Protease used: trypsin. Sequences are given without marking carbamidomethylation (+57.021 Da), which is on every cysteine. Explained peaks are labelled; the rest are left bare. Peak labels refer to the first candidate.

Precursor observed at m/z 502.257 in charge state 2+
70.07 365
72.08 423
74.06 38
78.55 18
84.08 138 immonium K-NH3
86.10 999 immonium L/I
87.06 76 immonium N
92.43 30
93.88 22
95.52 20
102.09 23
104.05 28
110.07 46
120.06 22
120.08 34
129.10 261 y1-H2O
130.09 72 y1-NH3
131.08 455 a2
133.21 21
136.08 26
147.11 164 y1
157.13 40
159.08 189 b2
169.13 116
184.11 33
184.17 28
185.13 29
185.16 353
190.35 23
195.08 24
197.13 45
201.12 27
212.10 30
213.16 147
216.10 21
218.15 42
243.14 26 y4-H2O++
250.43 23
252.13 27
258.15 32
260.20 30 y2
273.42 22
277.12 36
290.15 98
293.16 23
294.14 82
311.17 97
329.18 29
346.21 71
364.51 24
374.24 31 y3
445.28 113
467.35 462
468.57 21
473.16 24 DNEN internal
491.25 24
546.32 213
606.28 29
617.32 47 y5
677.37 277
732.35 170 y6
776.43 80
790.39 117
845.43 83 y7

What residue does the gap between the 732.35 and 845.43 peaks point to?
The spacing of 113.08 matches leucine or isoleucine (L/I), whose residue mass is 113.08.

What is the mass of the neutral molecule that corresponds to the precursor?
Neutral mass: 1002.499 Da; formula: (m/z − 1.00728) × 2.

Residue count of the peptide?
The peptide has 9 residues.

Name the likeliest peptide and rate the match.
SALDNENIK
Conf.: firm